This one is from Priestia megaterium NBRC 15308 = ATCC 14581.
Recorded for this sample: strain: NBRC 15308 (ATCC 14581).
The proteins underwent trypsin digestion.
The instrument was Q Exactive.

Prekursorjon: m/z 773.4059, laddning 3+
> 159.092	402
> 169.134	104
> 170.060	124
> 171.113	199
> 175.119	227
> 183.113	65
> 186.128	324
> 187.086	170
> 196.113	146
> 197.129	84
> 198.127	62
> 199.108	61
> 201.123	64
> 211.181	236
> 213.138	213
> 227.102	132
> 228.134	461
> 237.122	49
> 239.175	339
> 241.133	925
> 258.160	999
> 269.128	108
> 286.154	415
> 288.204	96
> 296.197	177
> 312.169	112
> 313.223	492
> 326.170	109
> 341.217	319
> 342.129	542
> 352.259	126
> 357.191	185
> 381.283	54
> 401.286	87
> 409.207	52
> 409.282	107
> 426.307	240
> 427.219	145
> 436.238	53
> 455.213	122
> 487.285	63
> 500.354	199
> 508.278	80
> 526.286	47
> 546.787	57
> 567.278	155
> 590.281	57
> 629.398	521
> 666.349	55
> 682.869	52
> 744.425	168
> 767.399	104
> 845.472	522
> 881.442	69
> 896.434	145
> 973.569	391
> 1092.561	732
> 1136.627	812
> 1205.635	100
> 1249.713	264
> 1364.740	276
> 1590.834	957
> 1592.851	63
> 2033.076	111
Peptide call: WVALSGNPEDIYKTDEVILR
Conf.: 99%
Mods: none; Precursor mass error: +0.2 ppm; Backbone bonds with an ion: 14 of 19; Protein match: Urocanate hydratase (hutU, A0A0B6ADB8); Location: 359-378
Fragment ions: 159.092 imm. W; 175.119 y1+; 183.113 int LS-H2O; 199.108 int PE-CO; 201.123 int LS; 227.102 int PE; 258.160 a2+; 286.154 b2+; 288.204 y2+; 342.129 int PED; 357.191 b3+; 401.286 y3+; 455.213 int PEDI; 487.285 y8++; 500.354 y4+; 629.398 y5+; 682.869 y11++; 744.425 y6+; 767.399 precursor-H2O+++; 845.472 y7+; 973.569 y8+; 1136.627 y9+; 1249.713 y10+; 1364.740 y11+; 1590.834 y13+
Another precursor seems to contribute: GLGLLPVETVMTTSK, charge 2, m/z 773.43; its peaks: 171.113 b2+; 228.134 b3+; 341.217 b4+; 436.238 y4+; 567.278 y5+; 666.349 y6+; 896.434 y8+; 1092.561 y10+; 1205.635 y11+